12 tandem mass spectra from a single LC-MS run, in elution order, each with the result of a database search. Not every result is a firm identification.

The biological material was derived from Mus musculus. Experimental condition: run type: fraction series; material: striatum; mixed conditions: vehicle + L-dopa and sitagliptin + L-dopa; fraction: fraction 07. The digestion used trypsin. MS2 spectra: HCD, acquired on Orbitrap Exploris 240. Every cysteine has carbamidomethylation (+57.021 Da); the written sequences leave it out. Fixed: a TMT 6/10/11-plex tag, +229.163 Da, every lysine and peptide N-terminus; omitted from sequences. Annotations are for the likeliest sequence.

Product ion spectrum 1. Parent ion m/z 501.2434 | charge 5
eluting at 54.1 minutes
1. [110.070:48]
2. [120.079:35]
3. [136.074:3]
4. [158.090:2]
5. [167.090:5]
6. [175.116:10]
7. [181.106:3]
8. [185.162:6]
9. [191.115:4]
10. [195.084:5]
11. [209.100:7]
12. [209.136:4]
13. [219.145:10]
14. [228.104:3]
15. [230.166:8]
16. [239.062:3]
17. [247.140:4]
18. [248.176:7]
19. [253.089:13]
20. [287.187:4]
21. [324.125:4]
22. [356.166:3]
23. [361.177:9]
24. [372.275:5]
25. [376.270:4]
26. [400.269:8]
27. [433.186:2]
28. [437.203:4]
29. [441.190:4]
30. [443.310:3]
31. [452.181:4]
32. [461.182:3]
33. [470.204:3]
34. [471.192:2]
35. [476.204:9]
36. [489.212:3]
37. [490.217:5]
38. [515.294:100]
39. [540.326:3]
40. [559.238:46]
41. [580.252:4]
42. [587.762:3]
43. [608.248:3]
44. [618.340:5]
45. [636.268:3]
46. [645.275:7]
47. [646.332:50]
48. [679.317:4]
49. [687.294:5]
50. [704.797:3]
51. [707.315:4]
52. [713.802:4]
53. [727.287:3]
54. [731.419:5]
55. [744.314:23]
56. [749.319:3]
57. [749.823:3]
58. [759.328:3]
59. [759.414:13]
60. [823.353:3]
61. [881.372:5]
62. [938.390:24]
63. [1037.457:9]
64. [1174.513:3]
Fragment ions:
H immonium	110.070
F immonium	120.079
y1-NH3	158.090
int(GH-CO)	167.090
y1	175.116
int(AH-CO)	181.106
int(GH)	195.084
int(AH)	209.100
int(VF-CO)	219.145
intact tag	230.166
int(VF)	247.140
int(HD)	253.089
b1	287.187
int(AHD)	324.125
int(FAH)	356.166
y3	361.177
a2	372.275
b2	400.269
y8 2+	441.190
y9-NH3 2+	461.182
int(FAHD)	471.192
y13 3+	476.204
int(HDHV)	489.212
y4	490.217
b3	515.294
y5	559.238
y11 2+	587.762
a4	618.340
y12-H2O 2+	636.268
y12 2+	645.275
b4	646.332
y6	687.294
y13-H2O 2+	704.797
y13 2+	713.802
y7-NH3	727.287
a5	731.419
y7	744.314
y14 2+	749.319
y14 2+ 13C	749.823
b5	759.414
y8	881.372
y9	938.390
y10	1037.457
y11	1174.513
Candidate: GLDMLVFAHDHVGHGQS[-18.0106]EGER (probable)

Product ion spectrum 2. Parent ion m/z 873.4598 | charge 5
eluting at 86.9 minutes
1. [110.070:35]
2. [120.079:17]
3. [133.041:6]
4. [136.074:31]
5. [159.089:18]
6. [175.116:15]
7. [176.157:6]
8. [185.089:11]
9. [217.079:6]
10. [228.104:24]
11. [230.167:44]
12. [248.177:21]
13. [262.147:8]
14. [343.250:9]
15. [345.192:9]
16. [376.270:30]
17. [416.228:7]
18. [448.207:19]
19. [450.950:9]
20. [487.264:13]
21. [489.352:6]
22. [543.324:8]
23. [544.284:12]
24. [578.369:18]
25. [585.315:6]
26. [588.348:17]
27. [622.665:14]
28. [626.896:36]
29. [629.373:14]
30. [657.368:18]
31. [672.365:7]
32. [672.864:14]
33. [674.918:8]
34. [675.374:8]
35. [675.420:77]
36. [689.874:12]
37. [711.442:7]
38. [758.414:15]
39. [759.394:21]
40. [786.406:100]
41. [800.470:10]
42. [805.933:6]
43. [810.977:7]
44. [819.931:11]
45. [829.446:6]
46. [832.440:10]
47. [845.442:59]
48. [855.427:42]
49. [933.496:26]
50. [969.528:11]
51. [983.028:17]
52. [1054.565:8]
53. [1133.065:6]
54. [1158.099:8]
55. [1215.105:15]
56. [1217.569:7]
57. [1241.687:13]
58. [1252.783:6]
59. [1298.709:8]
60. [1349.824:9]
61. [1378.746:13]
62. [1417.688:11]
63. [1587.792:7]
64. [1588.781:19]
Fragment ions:
H immonium	110.070
Y immonium	136.074
W immonium	159.089
intact tag	230.167
y1	376.270
y6 2+	578.369
y3	588.348
b14 3+	622.665
y7 2+	626.896
y8 2+	675.420
b10 2+	689.874
b5	800.470
y11 2+	810.977
b12 2+	819.931
b14 2+	933.496
b15 2+	983.028
b18 2+	1215.105
b9	1241.687
y7	1252.783
y8	1349.824
b10	1378.746
Candidate: RISVDEALQHPYINVWYDPSEAEAPPPKIPDK via the M+1 peak (probable)

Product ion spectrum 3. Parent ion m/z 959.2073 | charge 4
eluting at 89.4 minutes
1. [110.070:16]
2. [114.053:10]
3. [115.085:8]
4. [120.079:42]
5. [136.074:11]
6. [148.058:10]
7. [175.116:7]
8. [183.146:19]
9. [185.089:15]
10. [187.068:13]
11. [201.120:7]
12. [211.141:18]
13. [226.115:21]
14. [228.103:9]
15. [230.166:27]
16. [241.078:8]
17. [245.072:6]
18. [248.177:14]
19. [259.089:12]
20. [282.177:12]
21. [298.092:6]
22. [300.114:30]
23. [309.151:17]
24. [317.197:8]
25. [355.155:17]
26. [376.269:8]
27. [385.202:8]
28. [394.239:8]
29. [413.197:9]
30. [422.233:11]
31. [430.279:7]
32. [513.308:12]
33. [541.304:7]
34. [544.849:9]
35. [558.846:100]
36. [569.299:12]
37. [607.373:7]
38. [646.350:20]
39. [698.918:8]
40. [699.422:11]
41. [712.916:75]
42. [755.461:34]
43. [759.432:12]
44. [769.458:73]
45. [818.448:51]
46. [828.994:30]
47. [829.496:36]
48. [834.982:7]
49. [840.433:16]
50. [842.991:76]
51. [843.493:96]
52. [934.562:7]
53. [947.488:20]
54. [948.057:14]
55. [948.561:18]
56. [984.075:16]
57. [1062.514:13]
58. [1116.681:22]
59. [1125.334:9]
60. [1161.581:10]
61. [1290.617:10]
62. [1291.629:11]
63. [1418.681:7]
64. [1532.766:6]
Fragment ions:
H immonium	110.070
F immonium	120.079
y1	148.058
intact tag	230.166
y2-H2O	259.089
int(PLA)	282.177
int(PPN)	309.151
b1	317.197
int(PQE)	355.155
int(PPNL)	422.233
b2	430.279
b6 2+	558.846
int(PPNLF)	569.299
b7 2+	607.373
b4	646.350
b9 2+	712.916
b5	759.432
b10 2+	769.458
b11 2+	842.991
b11 2+ 13C	843.493
b13 2+	948.057
b13 2+ 13C	948.561
b6	1116.681
Candidate: SISEIKPPNLFPLAPQEITHCHDEDDDEE (probable)

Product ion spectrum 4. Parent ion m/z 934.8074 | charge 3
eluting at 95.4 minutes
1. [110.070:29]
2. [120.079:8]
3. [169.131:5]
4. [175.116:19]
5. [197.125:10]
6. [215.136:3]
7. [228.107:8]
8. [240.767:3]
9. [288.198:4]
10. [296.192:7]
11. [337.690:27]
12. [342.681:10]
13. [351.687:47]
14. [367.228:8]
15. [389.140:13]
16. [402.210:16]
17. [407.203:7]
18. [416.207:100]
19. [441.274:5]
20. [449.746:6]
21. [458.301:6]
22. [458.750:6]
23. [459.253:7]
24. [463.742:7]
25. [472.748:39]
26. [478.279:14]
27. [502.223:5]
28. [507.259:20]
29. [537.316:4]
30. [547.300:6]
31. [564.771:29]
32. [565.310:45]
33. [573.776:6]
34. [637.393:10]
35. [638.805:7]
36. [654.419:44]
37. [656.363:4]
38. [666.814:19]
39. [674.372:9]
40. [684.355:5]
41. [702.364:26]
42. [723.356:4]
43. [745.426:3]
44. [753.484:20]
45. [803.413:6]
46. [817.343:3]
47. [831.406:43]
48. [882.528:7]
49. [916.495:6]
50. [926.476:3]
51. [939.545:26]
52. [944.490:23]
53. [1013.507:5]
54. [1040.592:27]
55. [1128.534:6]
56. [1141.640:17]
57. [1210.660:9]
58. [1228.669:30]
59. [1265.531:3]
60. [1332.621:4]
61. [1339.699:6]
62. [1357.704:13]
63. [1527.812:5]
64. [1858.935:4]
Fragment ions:
H immonium	110.070
F immonium	120.079
int(VP-CO)	169.131
y1	175.116
int(VP)	197.125
y2	288.198
int(VPV)	296.192
b4-H2O 2+	342.681
b4 2+	351.687
int(PVVA)	367.228
int(S[-18.0106]DFG)	389.140
b5-H2O 2+	407.203
b5 2+	416.207
y4-NH3	441.274
y4	458.301
b6-H2O 2+	463.742
b6 2+	472.748
b2	478.279
b7 2+	507.259
a3	537.316
b3-H2O	547.300
b8 2+	564.771
b3	565.310
y6-NH3	637.393
y6	654.419
b10 2+	666.814
a4	674.372
b4-H2O	684.355
b4	702.364
b11 2+	723.356
y7	753.484
a5	803.413
b5	831.406
y8	882.528
a6	916.495
b6-H2O	926.476
y9	939.545
b6	944.490
b7	1013.507
y10	1040.592
b8	1128.534
y11	1141.640
y12-H2O	1210.660
y12	1228.669
b10	1332.621
y13-H2O	1339.699
y13	1357.704
y15	1527.812
y18	1858.935
Candidate: TFSHELS[-18.0106]DFGLESTTGEVPVVAIR (probable)

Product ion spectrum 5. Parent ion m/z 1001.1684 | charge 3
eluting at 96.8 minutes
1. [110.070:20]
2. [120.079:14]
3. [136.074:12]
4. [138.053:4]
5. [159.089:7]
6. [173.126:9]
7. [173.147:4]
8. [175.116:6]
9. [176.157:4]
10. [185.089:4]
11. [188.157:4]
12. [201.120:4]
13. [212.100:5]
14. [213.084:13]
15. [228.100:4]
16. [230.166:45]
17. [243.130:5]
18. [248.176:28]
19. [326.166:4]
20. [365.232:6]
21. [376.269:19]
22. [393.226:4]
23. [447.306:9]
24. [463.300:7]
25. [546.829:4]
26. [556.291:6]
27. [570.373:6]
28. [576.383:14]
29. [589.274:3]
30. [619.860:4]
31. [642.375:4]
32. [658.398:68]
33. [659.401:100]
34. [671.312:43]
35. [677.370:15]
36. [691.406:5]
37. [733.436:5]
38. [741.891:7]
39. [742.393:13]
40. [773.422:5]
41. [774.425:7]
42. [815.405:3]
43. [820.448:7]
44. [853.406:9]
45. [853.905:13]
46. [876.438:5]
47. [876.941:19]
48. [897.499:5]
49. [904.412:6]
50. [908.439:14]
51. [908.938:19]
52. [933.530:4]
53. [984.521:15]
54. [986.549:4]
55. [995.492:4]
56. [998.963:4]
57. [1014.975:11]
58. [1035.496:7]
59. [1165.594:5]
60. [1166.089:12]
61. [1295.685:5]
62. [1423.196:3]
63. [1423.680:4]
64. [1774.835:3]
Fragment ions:
F immonium	120.079
Y immonium	136.074
intact tag	230.166
a1	365.232
y1	376.269
b1	393.226
y2	463.300
b2	556.291
y3	576.383
b3	671.312
y4	691.406
y5	820.448
b10 2+	853.406
b10 2+ 13C	853.905
y6	933.530
y7-H2O	986.549
b13 2+	998.963
y17 2+	1165.594
y17 2+ 13C	1166.089
y10	1295.685
y14	1774.835
Candidate: YYDPKTCGFDFSGALEDISK via the M+1 peak (confident)

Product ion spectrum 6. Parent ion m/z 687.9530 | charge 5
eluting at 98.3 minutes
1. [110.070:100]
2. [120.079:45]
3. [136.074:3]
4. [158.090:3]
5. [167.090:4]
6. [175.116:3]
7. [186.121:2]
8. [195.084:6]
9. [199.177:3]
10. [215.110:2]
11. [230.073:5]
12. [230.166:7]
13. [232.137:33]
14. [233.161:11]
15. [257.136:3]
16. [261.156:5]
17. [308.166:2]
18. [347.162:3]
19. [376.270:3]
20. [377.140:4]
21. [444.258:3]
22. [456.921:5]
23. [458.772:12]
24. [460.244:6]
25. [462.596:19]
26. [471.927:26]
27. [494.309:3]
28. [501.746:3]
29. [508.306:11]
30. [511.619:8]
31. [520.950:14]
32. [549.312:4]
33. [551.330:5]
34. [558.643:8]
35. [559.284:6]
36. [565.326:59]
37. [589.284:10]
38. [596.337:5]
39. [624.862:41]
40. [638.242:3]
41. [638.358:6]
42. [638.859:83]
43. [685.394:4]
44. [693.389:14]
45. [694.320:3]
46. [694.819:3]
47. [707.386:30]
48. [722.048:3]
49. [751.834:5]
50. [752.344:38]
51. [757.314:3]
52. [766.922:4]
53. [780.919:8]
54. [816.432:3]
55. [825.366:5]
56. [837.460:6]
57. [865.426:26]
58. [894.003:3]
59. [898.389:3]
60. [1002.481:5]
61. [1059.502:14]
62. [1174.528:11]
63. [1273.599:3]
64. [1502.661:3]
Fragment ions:
H immonium	110.070
F immonium	120.079
Y immonium	136.074
y1-NH3	158.090
int(GH-CO)	167.090
y1	175.116
int(GH)	195.084
y2-NH3	215.110
int(N[+0.9840]N)	230.073
intact tag	230.166
y2	232.137
int(FI-CO)	233.161
int(FI)	261.156
int(GHL)	308.166
y3	347.162
int(FN[+0.9840]N)	377.140
b2	444.258
b4 2+	458.772
y4	460.244
b8 3+	471.927
y8 2+	501.746
b5 2+	508.306
b9 3+	520.950
b10 3+	558.643
b3	559.284
b6 2+	565.326
y5	589.284
b11 3+	596.337
b7 2+	638.859
y12 2+	694.320
y12 2+ 13C	694.819
b8 2+	707.386
y13 2+	751.834
y6	752.344
b9 2+	780.919
y14 2+	825.366
b10 2+	837.460
y7	865.426
b11 2+	894.003
y8	1002.481
y9	1059.502
y10	1174.528
y11	1273.599
y13	1502.661
Candidate: VDDKVNFHFILFN[+0.9840]NVDGHLYELDGR (likely) or VDDKVNFHFILFNN[+0.9840]VDGHLYELDGR (unlikely)
The site of the modification is ambiguous.

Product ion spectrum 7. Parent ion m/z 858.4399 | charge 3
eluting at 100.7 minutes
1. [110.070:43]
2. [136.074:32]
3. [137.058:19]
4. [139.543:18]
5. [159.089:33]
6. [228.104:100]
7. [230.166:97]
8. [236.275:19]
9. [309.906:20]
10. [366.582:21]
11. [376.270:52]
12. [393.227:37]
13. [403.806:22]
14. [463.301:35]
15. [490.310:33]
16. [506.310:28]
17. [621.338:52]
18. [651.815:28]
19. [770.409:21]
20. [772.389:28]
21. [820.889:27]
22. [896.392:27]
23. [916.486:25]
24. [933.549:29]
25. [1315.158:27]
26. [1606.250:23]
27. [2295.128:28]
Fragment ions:
Y immonium	136.074
intact tag	230.166
y1	376.270
b1	393.227
y2	463.301
b2	506.310
b3	621.338
b11 2+	820.889
b5	896.392
Candidate: YIDCDLNRVFDLENLSK via the M+1 peak (possible) or YIDCDLNRVFDLEN[+0.9840]LSK (unlikely)
Deamidation and a 13C precursor both add about 1 Da.

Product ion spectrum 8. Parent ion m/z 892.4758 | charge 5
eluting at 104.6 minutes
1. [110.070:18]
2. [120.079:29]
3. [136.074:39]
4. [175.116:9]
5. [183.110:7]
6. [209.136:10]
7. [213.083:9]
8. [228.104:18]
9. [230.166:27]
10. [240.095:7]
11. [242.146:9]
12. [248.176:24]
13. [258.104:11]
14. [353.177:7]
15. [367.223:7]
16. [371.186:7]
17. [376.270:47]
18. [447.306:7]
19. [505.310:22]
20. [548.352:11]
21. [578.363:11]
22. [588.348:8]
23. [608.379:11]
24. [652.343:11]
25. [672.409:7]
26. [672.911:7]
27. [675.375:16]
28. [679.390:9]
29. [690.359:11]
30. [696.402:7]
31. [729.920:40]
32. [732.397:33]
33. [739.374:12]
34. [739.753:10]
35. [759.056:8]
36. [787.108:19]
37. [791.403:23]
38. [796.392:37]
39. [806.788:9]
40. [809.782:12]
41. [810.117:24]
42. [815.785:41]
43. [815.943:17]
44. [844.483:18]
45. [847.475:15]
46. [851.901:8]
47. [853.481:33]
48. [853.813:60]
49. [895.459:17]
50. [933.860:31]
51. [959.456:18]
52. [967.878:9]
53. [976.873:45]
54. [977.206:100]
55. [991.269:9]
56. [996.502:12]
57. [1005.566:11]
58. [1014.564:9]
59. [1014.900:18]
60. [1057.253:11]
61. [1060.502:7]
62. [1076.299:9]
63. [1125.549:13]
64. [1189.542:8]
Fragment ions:
Y immonium	136.074
intact tag	230.166
int(EQ-H2O)	240.095
int(LQ)	242.146
int(EQ)	258.104
int(ELQ-H2O)	353.177
int(ELQ)	371.186
y1	376.270
y2	505.310
y3-CH4SO	588.348
b7 2+	608.379
y3	652.343
b8 2+	672.409
b8 2+ 13C	672.911
y4-CH4SO	675.375
b13 3+	696.402
b9 2+	729.920
y5-CH4SO	732.397
y4	739.374
y5	796.392
b17 3+	815.785
b11 2+	815.943
b18 3+	853.481
b18 3+ 13C	853.813
y6-CH4SO	895.459
y6	959.456
b21 3+	977.206
y7-CH4SO	996.502
b22 3+	1014.900
y7	1060.502
y8-CH4SO	1125.549
y8	1189.542
Candidate: TLATIKEQN[+0.9840]GDVKEAASILQ[+0.9840]ELQVETYGSM[+15.9949]EK (possible) or TLATIKEQN[+0.9840]GDVKEAASILQELQ[+0.9840]VETYGSM[+15.9949]EK (possible)
The site of the modification is ambiguous.

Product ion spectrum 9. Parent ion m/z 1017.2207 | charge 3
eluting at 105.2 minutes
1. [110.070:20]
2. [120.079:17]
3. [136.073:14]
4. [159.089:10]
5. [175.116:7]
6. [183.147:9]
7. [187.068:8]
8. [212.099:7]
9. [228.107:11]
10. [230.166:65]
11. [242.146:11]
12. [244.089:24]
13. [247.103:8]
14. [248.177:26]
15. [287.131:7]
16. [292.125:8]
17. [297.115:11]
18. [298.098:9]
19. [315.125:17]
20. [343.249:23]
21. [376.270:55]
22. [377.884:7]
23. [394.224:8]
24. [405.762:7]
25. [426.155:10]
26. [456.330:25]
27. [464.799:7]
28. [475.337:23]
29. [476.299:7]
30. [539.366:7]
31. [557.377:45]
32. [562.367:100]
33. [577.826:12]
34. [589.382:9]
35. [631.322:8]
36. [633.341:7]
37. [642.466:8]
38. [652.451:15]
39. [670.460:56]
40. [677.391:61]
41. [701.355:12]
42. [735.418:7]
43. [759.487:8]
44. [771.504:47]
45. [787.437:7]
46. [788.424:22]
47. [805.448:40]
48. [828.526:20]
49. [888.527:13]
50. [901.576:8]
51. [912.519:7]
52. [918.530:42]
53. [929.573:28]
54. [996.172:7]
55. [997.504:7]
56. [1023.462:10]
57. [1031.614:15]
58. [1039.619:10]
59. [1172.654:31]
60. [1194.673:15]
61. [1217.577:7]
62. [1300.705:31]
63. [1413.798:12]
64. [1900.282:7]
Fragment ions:
Y immonium	136.073
int(N[+0.9840]A)	187.068
intact tag	230.166
int(QI)	242.146
int(QD)	244.089
int(GTQ)	287.131
int(QY)	292.125
int(QN[+0.9840]A)	315.125
b1	343.249
y1	376.270
y5-H2O 2+	394.224
b2	456.330
y2	475.337
b3-H2O	539.366
b3	557.377
y3	562.367
a4	642.466
b4-H2O	652.451
b4	670.460
y4	677.391
b5	771.504
y5-H2O	787.437
y5-NH3	788.424
y5	805.448
b6	828.526
a7	901.576
y6	918.530
b7	929.573
y7	1031.614
b8-H2O	1039.619
b9	1172.654
y8	1194.673
b10	1300.705
b11	1413.798
Candidate: IITITGTQDQIQN[+0.9840]AQYLLQN[+0.9840]SVK (possible) or IITITGTQDQIQNAQYLLQN[+0.9840]SVK via the M+1 peak (unlikely) or IITITGTQDQIQ[+0.9840]NAQYLLQN[+0.9840]SVK (unlikely) or IITITGTQDQIQNAQ[+0.9840]YLLQN[+0.9840]SVK (unlikely)

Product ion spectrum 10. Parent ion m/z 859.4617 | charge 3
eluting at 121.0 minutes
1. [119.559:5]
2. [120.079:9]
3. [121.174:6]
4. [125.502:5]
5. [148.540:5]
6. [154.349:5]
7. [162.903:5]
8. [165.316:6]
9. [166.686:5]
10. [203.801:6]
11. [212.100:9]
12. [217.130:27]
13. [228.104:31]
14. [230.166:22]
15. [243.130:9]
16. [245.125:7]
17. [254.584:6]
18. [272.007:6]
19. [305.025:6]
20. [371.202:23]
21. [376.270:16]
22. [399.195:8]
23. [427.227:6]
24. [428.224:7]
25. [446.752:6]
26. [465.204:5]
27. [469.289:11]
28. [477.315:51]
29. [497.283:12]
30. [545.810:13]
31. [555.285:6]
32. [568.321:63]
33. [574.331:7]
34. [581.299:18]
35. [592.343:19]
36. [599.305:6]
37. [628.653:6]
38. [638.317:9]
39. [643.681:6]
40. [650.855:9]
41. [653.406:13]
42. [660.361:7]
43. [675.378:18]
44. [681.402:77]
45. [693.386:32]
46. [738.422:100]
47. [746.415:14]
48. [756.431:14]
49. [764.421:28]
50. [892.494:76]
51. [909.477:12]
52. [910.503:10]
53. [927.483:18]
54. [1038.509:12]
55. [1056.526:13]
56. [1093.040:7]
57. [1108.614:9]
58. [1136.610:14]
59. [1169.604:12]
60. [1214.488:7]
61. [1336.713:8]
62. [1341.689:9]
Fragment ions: -
Candidate: unassigned

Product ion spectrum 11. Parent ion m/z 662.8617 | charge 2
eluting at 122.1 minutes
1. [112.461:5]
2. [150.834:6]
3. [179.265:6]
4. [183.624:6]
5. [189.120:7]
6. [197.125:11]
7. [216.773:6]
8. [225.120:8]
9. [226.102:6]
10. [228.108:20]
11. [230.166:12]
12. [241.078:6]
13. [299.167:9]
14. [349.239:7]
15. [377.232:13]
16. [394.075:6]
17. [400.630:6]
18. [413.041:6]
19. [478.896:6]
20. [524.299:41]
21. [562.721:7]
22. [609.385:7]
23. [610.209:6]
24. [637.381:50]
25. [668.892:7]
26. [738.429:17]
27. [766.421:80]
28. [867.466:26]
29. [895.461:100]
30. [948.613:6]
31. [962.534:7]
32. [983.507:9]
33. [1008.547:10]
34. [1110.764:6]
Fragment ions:
y2	189.120
intact tag	230.166
y3-H2O	299.167
a1	349.239
b1	377.232
b2	524.299
a3	609.385
b3	637.381
a4	738.429
b4	766.421
a5	867.466
b5	895.461
b6	1008.547
Candidate: FFLEEIQLG (confident)

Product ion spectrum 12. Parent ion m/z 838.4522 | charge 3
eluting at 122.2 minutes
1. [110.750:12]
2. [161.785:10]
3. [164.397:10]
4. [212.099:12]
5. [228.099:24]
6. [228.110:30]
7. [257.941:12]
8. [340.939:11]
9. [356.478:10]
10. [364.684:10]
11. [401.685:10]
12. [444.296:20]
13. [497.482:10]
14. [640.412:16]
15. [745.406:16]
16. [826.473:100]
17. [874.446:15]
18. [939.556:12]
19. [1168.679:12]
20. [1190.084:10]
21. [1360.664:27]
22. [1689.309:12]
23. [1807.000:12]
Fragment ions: -
Candidate: unidentified